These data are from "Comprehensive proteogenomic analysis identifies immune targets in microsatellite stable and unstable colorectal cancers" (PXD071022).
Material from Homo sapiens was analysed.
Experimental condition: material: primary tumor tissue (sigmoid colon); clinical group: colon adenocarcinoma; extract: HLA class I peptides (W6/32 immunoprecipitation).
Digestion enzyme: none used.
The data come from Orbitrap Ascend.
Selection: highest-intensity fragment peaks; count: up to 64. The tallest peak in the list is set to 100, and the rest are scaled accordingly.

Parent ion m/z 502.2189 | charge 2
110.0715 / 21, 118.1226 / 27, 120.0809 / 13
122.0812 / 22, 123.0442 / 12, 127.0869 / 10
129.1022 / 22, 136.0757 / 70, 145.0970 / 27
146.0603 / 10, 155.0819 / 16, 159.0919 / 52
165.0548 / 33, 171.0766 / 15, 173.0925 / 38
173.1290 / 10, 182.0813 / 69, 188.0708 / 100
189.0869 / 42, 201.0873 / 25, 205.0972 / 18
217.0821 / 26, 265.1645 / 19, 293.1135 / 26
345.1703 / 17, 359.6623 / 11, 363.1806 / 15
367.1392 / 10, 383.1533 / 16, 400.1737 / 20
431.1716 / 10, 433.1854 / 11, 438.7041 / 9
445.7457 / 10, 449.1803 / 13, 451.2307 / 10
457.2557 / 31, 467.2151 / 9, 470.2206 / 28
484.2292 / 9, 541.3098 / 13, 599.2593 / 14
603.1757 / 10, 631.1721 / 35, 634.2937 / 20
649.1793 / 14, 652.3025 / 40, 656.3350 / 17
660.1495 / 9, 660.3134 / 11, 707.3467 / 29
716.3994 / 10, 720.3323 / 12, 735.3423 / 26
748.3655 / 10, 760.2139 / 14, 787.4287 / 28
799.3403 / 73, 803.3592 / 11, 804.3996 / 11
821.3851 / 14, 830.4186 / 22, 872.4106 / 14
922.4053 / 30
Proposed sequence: AEIHSNM[Oxidation]W
Probability: 98%
Monoisotopic mass: 1002.4229 Da | Error: +0.3 ppm | Backbone bonds with an ion: 4 of 7 | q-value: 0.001 | Protein match: E3 ubiquitin-protein ligase UBR3 (UBR3, Q6ZT12) | Residues: 678-685 | Order not shown by the fragments: A1-E2, I3-H4, S5-N6
Identified fragments: 110.0715 (H immonium), 159.0919 (W immonium), 173.0925 (a2), 201.0873 (b2), 205.0972 (y1), 400.1737 (b7^2), 451.2307 (b4), 470.2206 (p-CH4SO^2), 634.2937 (b6-H2O), 652.3025 (b6), 735.3423 (b7-CH4SO), 799.3403 (b7), 803.3592 (y6)